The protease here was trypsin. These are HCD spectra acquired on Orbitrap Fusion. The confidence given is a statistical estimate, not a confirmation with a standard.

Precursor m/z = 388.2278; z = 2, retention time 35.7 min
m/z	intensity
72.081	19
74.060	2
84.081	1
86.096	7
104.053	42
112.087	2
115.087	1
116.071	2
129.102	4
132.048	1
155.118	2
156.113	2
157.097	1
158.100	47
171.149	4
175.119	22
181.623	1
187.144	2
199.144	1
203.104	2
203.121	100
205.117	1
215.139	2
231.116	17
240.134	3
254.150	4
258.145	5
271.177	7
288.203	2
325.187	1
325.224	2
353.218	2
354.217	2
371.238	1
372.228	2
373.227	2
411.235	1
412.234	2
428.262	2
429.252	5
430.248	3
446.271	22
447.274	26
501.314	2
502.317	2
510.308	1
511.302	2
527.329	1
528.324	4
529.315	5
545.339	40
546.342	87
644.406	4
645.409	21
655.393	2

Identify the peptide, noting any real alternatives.
MVVGTLR, 0.95

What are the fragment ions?
- 203.121: a2
- 104.053: imm(M)
- 545.339: y5
- 446.271: y4
- 175.119: y1
- 72.081: imm(V)
- 231.116: b2
- 86.096: imm(L/I)
- 271.177: y2-17
- 258.145: internal-VGT
- 171.149: internal-VV-28
- 644.406: y6
- 129.102: internal-VG-28
- 240.134: internal-VGT-18
- 187.144: internal-TL-28
- 372.228: y3-17
- 428.262: y4-18
- 215.139: internal-TL
- 112.087: imm(R-17)
- 288.203: y2
- 74.060: imm(T)
- 527.329: y5-18
- 157.097: internal-VG
- 199.144: internal-VV
- 371.238: y3-18

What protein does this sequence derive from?
Small nuclear ribonucleoprotein G (F24K9.17, Q9CAX7), residues 27 to 33 (other genes whose proteins hold it: 1).

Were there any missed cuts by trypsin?
There are none.

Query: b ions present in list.
b2.